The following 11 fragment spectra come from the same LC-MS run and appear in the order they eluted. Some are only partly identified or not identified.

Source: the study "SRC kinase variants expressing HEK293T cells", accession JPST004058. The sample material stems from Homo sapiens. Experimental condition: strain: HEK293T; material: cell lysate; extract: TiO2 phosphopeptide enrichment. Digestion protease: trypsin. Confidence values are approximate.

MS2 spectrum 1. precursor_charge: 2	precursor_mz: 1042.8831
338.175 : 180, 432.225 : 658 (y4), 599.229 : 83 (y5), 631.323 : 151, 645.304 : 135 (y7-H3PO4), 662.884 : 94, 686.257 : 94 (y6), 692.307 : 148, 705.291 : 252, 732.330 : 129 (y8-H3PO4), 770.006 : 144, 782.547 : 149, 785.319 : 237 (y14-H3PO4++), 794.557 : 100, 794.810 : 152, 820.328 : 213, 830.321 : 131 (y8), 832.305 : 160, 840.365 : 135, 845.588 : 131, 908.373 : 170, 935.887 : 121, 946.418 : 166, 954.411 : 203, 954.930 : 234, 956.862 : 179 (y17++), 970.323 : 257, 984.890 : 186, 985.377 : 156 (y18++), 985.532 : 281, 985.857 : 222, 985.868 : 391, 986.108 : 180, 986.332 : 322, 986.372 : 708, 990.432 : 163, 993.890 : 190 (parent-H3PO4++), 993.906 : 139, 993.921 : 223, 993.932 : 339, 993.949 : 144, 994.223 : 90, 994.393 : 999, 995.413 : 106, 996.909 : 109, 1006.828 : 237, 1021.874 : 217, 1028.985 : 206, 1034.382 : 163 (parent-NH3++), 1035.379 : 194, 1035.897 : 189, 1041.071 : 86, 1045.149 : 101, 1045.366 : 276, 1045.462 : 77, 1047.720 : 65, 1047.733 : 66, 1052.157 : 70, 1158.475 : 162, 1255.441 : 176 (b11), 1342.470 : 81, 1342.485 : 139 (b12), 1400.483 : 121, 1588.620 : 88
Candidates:
- DGSGTPS(ph)RHS(ph)LSGSS(ph)PGMK (confidence 65%)
- something unlisted (confidence 35%)

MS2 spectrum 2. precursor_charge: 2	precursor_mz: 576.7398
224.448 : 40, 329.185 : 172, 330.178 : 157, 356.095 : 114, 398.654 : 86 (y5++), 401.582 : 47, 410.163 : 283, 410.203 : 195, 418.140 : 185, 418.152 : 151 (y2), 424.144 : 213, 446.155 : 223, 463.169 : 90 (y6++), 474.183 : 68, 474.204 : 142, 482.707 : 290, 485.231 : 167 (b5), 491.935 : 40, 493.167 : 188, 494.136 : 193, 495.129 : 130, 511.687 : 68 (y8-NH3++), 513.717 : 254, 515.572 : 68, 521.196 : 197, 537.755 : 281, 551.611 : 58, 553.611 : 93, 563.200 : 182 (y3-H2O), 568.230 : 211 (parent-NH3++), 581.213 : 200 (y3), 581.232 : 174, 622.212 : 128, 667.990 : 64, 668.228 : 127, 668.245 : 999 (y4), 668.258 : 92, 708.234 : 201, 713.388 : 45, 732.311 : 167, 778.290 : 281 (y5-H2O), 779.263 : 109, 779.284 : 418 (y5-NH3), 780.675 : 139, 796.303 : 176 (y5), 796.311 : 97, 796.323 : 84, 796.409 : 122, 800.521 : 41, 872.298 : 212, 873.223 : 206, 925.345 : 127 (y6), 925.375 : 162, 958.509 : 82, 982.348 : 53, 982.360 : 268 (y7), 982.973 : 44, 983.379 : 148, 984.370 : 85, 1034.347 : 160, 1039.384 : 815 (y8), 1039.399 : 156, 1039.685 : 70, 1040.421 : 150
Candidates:
- LGGEQSYY(ph)R (confidence 65%)
- LGGEQSY(ph)YR (confidence 35%)
Positional isomers that this scan does not fully resolve.

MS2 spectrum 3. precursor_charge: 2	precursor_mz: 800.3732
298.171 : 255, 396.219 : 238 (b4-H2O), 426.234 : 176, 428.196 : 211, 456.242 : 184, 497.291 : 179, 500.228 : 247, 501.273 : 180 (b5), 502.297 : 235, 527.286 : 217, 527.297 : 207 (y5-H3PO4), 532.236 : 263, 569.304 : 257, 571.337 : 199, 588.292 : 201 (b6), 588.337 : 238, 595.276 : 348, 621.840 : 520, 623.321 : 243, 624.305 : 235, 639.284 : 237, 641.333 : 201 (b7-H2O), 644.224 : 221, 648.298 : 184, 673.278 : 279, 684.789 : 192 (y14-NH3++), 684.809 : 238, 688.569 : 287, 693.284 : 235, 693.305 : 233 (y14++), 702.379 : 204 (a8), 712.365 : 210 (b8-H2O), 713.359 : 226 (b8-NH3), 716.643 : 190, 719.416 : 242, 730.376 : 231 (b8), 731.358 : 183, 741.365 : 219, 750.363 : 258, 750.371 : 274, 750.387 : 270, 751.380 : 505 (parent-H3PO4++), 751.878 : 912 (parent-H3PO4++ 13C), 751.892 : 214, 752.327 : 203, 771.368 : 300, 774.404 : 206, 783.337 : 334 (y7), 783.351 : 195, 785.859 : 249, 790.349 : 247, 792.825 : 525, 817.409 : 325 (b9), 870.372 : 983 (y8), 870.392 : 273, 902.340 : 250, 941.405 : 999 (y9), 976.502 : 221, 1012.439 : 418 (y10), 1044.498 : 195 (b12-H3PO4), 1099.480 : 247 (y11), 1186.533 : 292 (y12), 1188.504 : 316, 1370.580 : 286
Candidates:
- TLQASSAASSAS(ph)PVSR (confidence 80%)
- TLQASSAASSASPVS(ph)R (confidence 15%)
Positional isomers that this scan does not fully resolve.

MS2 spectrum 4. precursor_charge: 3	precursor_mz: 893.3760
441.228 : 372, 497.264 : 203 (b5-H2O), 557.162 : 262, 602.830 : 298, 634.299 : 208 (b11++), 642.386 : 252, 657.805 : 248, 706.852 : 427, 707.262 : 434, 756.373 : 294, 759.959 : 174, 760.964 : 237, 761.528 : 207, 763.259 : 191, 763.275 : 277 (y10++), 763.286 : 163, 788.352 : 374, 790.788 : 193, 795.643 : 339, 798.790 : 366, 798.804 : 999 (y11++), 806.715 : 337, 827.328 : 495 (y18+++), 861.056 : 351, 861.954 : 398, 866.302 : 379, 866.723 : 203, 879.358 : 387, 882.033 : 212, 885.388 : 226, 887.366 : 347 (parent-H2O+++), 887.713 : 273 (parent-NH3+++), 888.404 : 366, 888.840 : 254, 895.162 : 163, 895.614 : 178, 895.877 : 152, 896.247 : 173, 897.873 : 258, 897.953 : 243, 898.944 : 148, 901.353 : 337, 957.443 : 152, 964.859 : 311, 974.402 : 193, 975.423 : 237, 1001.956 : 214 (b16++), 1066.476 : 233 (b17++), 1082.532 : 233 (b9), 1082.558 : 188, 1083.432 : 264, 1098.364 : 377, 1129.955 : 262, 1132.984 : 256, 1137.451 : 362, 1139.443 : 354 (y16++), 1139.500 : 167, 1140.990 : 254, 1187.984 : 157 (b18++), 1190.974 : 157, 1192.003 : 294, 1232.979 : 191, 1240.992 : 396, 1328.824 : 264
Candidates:
- VVTTNY(ph)KPVANHQY(ph)NIEY(ph)ER (confidence 40%)
- something unlisted (confidence 60%)

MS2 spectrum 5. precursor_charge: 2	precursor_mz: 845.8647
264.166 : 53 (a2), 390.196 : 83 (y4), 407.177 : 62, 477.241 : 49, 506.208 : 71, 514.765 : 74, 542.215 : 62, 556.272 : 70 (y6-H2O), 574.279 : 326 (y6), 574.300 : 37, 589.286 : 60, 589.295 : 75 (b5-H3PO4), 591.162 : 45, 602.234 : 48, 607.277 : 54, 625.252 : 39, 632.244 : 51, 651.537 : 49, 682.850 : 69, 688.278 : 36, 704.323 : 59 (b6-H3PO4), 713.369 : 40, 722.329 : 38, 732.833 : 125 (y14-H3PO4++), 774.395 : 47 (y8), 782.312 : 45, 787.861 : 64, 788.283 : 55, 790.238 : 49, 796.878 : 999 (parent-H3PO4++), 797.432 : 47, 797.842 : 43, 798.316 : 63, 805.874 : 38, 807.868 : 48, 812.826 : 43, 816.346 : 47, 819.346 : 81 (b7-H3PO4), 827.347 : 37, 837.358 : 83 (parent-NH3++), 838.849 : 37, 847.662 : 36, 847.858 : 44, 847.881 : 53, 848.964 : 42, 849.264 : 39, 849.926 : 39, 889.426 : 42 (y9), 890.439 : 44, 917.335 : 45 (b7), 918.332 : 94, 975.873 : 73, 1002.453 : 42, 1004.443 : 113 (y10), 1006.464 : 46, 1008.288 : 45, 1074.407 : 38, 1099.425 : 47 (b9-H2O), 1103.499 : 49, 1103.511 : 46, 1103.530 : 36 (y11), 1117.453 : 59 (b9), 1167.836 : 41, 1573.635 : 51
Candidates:
- KYS(ph)EVDDSLPSGGEK (confidence 90%)
Formula: C68H108N17O31P
Intensity explained: 50%
Stretches of unproven order: K1-E4, S8-L9, P10-S11, G12-K15

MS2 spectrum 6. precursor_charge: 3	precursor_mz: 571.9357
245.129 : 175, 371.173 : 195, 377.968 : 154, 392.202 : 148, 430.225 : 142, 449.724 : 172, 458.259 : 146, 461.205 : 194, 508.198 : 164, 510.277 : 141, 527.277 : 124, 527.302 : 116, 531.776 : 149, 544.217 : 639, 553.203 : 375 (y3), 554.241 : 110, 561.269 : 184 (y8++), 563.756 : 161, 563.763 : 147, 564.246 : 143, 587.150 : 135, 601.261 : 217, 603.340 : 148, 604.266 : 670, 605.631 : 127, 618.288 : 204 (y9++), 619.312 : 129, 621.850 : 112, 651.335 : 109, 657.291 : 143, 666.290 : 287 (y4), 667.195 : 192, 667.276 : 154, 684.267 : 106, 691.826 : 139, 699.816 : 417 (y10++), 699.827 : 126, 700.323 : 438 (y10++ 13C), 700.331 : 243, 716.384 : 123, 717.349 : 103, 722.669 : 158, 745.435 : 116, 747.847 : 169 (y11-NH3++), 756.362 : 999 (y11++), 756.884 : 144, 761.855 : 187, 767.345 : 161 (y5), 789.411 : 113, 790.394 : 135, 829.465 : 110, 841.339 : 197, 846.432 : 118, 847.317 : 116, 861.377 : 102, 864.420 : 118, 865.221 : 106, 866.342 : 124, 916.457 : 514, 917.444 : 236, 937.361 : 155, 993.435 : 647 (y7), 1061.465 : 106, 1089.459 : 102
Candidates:
- AMIYNKPETIYY(ph)K (confidence 50%)
- AMIYNKPETIY(ph)YK (confidence 50%)
Positional isomers that this scan does not fully resolve.

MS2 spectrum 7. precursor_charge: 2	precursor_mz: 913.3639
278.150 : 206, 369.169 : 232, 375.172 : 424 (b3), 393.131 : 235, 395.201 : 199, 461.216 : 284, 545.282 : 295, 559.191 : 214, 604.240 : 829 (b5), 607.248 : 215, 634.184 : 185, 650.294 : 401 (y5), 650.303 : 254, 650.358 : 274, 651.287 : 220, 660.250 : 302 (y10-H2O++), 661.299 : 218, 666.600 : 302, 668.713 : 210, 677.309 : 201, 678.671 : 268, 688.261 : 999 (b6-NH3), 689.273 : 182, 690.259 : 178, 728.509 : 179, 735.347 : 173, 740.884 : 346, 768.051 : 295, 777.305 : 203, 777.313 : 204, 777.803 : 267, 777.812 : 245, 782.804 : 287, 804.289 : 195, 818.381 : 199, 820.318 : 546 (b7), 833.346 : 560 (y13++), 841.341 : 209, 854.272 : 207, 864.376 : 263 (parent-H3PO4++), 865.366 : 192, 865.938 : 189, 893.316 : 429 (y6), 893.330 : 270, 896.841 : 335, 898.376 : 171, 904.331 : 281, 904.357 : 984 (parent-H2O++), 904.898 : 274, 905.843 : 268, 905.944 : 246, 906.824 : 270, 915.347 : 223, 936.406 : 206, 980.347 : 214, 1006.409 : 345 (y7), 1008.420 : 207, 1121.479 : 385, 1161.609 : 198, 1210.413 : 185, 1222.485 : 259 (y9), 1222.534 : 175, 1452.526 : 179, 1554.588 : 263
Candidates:
- C(cam)LTNDTDLY(ph)SDC(cam)LR (confidence 65%)
- something unlisted (confidence 35%)

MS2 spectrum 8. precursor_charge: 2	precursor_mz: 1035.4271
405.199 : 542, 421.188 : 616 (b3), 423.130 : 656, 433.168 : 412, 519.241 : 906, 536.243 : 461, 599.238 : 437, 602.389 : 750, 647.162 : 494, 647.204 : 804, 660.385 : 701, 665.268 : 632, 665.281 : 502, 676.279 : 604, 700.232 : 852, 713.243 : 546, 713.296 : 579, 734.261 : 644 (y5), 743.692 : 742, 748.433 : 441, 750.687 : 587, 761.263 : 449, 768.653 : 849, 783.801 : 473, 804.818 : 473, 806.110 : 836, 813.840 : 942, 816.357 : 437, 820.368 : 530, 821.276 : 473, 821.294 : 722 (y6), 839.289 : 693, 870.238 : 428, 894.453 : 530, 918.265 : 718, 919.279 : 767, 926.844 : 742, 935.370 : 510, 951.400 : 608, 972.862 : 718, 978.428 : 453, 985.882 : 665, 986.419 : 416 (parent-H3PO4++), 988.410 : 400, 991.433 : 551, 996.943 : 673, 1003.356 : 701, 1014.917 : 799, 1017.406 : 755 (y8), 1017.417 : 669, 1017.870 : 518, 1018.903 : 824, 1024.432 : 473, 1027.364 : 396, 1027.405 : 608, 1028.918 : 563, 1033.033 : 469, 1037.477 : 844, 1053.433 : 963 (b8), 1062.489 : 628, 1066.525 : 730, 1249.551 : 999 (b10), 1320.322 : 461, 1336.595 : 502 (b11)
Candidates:
- FIC(cam)DQPYEPVSPY(ph)SC(cam)K (confidence 35%)
- something unlisted (confidence 65%)

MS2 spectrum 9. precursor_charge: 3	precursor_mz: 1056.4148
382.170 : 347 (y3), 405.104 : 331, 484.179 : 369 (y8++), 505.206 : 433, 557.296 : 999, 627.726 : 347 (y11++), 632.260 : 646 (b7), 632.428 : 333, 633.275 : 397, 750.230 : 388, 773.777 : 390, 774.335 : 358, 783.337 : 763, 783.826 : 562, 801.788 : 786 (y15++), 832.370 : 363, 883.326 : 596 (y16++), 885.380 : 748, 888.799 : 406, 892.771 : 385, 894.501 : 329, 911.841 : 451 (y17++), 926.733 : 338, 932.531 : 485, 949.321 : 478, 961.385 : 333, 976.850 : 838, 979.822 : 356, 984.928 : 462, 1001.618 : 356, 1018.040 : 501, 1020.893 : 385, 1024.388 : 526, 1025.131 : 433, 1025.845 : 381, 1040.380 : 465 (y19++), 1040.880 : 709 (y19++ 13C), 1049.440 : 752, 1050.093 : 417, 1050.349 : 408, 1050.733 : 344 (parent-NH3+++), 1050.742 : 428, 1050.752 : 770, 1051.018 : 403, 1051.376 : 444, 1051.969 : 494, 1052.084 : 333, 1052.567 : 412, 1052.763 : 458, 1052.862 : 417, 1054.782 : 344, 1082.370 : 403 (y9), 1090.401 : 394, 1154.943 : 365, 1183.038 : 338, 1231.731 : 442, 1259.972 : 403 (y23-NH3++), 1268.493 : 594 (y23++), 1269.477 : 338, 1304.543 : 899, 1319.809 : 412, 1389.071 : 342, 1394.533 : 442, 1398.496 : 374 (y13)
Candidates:
- QGSGSSQPMEVQEGYGFGSGDDPY(ph)SSAEPH (confidence 80%)
- something unlisted (confidence 20%)

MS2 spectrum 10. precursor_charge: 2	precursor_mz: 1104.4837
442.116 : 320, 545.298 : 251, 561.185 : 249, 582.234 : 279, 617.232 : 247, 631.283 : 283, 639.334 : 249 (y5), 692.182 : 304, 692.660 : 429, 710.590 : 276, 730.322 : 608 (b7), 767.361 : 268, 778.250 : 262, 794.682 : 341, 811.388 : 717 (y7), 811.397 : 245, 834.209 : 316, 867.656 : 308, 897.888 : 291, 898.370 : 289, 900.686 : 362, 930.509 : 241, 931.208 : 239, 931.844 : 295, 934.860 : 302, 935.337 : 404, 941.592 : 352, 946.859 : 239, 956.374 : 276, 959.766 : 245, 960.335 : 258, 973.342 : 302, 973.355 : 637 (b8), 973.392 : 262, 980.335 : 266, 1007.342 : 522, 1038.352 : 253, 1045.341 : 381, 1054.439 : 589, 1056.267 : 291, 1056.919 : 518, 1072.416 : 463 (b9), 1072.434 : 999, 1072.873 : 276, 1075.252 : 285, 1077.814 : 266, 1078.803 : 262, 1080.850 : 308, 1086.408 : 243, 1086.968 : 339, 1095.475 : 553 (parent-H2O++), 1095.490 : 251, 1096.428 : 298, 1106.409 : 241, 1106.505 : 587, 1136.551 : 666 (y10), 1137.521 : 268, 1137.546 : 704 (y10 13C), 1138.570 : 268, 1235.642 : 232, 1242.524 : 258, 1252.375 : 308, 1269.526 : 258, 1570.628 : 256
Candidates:
- ISDVEGEY(ph)VPVEGDEVTYK (confidence 75%)
- something unlisted (confidence 25%)

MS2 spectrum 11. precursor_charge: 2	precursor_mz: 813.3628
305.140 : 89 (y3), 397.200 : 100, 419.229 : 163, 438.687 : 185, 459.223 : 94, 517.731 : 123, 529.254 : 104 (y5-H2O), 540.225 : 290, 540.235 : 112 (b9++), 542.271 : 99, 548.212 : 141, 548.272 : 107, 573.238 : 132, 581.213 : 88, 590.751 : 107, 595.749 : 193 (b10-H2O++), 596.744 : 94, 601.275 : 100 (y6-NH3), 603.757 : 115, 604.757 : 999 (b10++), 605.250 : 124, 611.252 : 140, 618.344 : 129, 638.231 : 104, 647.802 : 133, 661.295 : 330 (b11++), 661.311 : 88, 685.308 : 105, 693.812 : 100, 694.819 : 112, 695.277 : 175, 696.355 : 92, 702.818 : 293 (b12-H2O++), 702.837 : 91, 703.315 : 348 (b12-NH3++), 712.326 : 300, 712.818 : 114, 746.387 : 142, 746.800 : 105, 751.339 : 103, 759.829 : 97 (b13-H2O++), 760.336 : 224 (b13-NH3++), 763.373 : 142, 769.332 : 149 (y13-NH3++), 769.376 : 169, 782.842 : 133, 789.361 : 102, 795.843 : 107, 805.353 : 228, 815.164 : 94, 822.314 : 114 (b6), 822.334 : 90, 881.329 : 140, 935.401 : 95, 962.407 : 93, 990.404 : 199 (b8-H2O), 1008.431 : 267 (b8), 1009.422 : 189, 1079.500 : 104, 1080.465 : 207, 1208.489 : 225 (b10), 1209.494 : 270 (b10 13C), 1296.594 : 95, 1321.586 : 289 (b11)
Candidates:
- AY(ph)HEQLSVAEITNA (confidence 40%)
- something unlisted (confidence 60%)